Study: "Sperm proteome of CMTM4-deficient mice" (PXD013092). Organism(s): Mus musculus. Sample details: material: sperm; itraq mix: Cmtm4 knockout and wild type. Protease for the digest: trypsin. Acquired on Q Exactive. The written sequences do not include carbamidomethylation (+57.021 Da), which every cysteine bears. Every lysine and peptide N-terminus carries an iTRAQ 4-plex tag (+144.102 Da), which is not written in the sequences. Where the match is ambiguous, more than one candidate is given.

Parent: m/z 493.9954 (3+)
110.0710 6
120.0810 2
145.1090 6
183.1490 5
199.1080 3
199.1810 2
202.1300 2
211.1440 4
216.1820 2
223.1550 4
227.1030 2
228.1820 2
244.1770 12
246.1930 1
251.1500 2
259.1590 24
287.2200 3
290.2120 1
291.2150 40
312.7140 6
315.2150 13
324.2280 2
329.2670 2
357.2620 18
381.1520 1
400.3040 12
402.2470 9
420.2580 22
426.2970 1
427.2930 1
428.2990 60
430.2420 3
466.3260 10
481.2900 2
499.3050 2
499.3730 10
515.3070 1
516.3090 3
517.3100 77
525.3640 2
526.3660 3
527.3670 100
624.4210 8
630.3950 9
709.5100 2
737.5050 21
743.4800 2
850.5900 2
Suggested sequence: GLLVPILLPEK - almost certain, 99%
Modifications: only the fixed ones
Calculated mass: 1478.9680 Da
Mass error: -2.4 ppm
Bond coverage: 10 of 10
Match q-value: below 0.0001
Protein match: Mannose-P-dolichol utilization defect 1 protein (Mpdu1, Q9R0Q9)
Location: 11-21
Organism: Mus musculus
Precursor neutral mass: 1478.964 Da
Residues the ladder does not order: none
Assigned peaks:
ion	m/z
b4	527.3670
y3	517.3100
b3	428.2990
y1	291.2150
y3²⁺	259.1590
y2	420.2580
b6	737.5050
b2	315.2150
a3	400.3040
a4	499.3730
y2-H2O	402.2470
y4	630.3950
b5	624.4210
cleaved tag	145.1090
internal PI-CO	183.1490
internal PI	211.1440
internal PE-CO	199.1080
a2	287.2200
internal PIL	324.2280
a6	709.5100
b7	850.5900
y5	743.4800
y3-H2O	499.3050
b1	202.1300
internal PE	227.1030